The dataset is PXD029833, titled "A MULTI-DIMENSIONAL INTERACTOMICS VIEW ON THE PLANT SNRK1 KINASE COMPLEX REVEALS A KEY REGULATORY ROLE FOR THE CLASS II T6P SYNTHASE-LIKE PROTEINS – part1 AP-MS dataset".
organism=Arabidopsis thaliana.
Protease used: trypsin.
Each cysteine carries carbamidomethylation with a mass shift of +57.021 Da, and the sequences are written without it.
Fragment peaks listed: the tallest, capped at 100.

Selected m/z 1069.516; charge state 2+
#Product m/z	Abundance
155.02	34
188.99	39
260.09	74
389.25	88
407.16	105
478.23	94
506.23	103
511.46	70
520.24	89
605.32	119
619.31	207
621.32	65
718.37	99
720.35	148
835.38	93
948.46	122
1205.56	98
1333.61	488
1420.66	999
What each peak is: [(260.09, "int(SGD)"), (389.25, "y3"), (407.16, "int(SGDF)"), (478.23, "a5"), (506.23, "b5"), (605.32, "y5"), (619.31, "b6"), (718.37, "b7"), (720.35, "y6"), (835.38, "y7"), (948.46, "y8"), (1205.56, "y10"), (1333.61, "y12"), (1420.66, "y13")]
Candidates, best first:
#1 VSGDFIVSGAEQLDDTDLTR, probability 0.99
Molecular formula: C90H144N24O36 | Monoisotopic mass: 2137.0175 Da | Intensity explained: 91% | Backbone bonds with an ion: 10 of 19 | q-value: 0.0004 | Observed mass: 2137.017 Da | Order not fixed by the main ion series: V1-F5, G9-A10, E11-Q12, T16-D17, L18-R20